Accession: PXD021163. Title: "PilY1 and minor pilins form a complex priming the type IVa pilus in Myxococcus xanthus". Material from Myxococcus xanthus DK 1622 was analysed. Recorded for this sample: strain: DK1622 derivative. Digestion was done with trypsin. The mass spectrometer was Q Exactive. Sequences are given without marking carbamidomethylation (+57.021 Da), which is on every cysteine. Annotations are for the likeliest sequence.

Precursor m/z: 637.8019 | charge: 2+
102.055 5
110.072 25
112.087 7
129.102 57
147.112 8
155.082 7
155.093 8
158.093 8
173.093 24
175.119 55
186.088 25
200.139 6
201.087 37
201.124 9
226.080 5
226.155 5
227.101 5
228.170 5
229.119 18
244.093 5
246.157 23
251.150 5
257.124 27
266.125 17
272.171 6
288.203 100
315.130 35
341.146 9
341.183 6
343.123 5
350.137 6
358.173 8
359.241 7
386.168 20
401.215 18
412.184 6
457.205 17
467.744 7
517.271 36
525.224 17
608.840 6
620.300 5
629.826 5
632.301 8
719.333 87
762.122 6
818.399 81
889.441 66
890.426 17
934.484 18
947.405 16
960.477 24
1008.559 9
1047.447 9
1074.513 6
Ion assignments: y7 = 719.333, y8 = 818.399, y9 = 889.441, y1 = 175.119, b2 = 201.087, y5 = 517.271, b3 = 315.130, int(NAA) = 257.124, int(NA) = 186.088, a2 = 173.093, y10 = 960.477, y2 = 246.157, b4 = 386.168, b5 = 457.205, y1-NH3 = 158.093, y6 = 632.301, y3-NH3 = 358.173, imm(R-NH3) = 112.087, y11 = 1074.513, imm(E) = 102.055, int(EN-H2O) = 226.080, int(EN) = 244.093
Peptide: AENAAVSDAAEAR, 0.99
Mods: none
Elemental formula: C50H83N17O22
Matched intensity: 57%
Bonds covered: 9 of 12
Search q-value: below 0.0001
Protein match: DNA 3'-5' helicase (MXAN_2617, Q1D937)
Position in protein: 208-220
Species: Myxococcus xanthus
Neutral mass: 1273.589 Da
Order taken from the database: A1-E2, A9-E11